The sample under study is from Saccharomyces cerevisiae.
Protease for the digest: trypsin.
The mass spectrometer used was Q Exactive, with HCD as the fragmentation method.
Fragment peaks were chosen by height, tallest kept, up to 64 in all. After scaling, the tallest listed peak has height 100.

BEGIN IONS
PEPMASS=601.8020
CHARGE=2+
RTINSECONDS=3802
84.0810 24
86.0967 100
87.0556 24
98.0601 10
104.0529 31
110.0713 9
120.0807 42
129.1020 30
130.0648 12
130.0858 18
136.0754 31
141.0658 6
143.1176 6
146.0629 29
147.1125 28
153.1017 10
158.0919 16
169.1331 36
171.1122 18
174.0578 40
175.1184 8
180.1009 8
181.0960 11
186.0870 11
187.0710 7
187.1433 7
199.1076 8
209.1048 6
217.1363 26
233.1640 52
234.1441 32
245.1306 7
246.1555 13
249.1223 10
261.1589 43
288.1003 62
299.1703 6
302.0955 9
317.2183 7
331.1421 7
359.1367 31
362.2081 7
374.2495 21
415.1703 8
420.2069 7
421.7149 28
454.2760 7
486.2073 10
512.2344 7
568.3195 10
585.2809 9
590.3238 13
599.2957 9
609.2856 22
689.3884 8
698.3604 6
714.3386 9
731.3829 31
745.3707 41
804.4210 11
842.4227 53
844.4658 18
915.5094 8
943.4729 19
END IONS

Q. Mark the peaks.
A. y1 = 147.1125, y3 = 317.2183, y4 = 454.2760, y5 = 568.3195, y6 = 731.3829, y7 = 844.4658, y8 = 915.5094, b1 = 174.0578, b2 = 288.1003, b3 = 359.1367, y1-H2O = 129.1020, y1-NH3 = 130.0858, a1 = 146.0629, a3 = 331.1421, int(NAL) = 299.1703, int(YNH) = 415.1703, int(YNHA) = 486.2073, imm(K-NH3) = 84.0810, imm(L/I) = 86.0967, imm(N) = 87.0556, imm(M) = 104.0529, imm(H) = 110.0713, imm(Y) = 136.0754

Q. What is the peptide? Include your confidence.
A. (+42.01)-MNALYNHAVK
Posterior probability: 0.99
Could also be: none close

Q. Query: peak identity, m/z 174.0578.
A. For m/z 174.0578, the assignment is b1: the first residue (M), charge 1+.

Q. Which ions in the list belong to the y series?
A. y1, y3, y4, y5, y6, y7 and y8.

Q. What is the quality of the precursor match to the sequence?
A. The theoretical value, m/z 601.8030, yields a relative error of -1.6 ppm.